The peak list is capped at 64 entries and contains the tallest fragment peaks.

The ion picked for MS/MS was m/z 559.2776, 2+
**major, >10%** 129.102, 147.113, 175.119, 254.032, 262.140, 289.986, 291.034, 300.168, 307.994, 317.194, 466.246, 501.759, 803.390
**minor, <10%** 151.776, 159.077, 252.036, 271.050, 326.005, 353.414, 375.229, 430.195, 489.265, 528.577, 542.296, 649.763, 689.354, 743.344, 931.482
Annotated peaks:
mz,ion
147.11,y1 +K
262.14,y2 +D
375.23,y3 +I
489.27,y4 +N
803.39,y7 +DQA
931.48,y8 +K
466.25,y8++
501.76,y9++ +A
430.20,b4
743.34,b7 +QAN
129.10,y1-H2O
542.30,y5-H2O
159.08,a2
Proposed peptides:
1) DAKDQANIDK - 0.99
Molecular formula: C45H76N14O19; Calculated mass: 1116.5411 Da; Mass error: -0.4 ppm; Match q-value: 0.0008; Order not fixed by the main ion series: Q5-A6

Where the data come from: The protease used was trypsin. Precursors were fragmented using HCD; instrument: LTQ Orbitrap Elite.